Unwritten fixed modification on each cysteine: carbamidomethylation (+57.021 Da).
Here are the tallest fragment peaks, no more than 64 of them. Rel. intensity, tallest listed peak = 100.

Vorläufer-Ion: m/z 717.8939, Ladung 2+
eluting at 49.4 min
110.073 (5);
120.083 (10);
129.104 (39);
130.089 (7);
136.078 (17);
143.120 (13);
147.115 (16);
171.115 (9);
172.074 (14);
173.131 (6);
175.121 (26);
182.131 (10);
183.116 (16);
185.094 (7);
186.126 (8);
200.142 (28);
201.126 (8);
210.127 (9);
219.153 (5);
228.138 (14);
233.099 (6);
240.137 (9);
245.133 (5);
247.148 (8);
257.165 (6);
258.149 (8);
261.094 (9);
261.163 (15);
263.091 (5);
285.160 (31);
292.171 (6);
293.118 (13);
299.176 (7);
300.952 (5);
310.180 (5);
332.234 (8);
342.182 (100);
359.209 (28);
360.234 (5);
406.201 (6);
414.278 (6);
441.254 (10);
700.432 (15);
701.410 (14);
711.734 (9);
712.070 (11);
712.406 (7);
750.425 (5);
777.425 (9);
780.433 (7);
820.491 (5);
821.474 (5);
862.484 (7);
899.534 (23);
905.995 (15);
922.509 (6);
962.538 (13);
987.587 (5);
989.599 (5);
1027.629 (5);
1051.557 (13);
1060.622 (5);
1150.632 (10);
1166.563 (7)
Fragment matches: y1-18 = 129.104 | b3 = 285.160 | y1 = 147.115 | b2 = 172.074 | y9 = 1051.557 | Imm-F = 120.083 | y10 = 1150.632 | y2-17 = 258.149 | y1-17 = 130.089 | y8 = 922.509 | a3 = 257.165 | y6 = 750.425
Candidates: {"NGLVETATLNFQK": "99%"}
Modifications: none
Elemental formula: C63H103N17O21
Calculated mass: 1433.7514 Da
Matched intensity: 22%
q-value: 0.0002
Organism: Brochothrix thermosphacta
Observed mass: 1433.773 Da
Residues whose order the peaks leave open: N1-G2, T6-A7, T8-Q12

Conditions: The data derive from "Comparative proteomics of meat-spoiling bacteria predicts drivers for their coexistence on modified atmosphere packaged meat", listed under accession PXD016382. Experimental condition: material: bacterial cells; medium: meat simulation medium; time: exponential growth phase. Peptides were produced with trypsin as the protease. Recorded with HCD fragmentation (instrument: Q Exactive HF-X).